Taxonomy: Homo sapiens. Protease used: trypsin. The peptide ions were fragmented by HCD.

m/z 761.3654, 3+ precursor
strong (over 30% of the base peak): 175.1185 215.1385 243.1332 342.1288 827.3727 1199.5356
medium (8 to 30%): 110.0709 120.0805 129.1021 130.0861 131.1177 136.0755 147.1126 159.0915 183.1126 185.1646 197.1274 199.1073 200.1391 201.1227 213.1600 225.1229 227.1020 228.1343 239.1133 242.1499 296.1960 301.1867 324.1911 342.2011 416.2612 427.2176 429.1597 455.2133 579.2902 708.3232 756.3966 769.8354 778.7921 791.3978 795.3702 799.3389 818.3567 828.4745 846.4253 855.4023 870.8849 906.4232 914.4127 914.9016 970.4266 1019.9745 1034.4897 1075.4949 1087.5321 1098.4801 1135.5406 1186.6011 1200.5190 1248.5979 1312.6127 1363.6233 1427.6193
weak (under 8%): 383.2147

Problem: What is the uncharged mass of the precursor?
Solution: First m/z − 1.00728, then × 3: 2281.074 Da.

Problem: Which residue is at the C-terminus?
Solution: Arginine [R].

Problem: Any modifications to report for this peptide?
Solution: Yes. What should be reported: oxidation on M17.

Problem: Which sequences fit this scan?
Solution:
1. ELVLSSPEDLTQDFEEM[+15.9949]KR 0.99

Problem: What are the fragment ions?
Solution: 175.1185 -> y_1+, 579.2902 -> y_4+, 708.3232 -> y_5+, 855.4023 -> y_6+, 970.4266 -> y_7+, 1098.4801 -> y_8+, 1199.5356 -> y_9+, 1312.6127 -> y_10+, 827.3727 -> y_13++, 870.8849 -> y_14++, 914.4127 -> y_15++, 243.1332 -> b_2+, 342.2011 -> b_3+, 791.3978 -> y_6-CH4SO+, 906.4232 -> y_7-CH4SO+, 1034.4897 -> y_8-CH4SO+, 1135.5406 -> y_9-CH4SO+, 769.8354 -> y_12-H2O++, 795.3702 -> y_13-CH4SO++, 818.3567 -> y_13-H2O++, 225.1229 -> b_2-H2O+, 324.1911 -> b_3-H2O+, 215.1385 -> a_2+, 183.1126 -> internal LS-H2O, 185.1646 -> internal LV-CO, 199.1073 -> internal PE-CO, 201.1227 -> internal LS, 213.1600 -> internal LV, 227.1020 -> internal PE, 342.1288 -> internal PED, 429.1597 -> internal SPED, 455.2133 -> internal PEDL, 120.0805 -> imm(F)

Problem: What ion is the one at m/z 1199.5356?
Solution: At m/z 1199.5356 the ion is y_9+, which denotes the last 9 residues (TQDFEEMKR), charge 1+.

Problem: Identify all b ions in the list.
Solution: b2 and b3.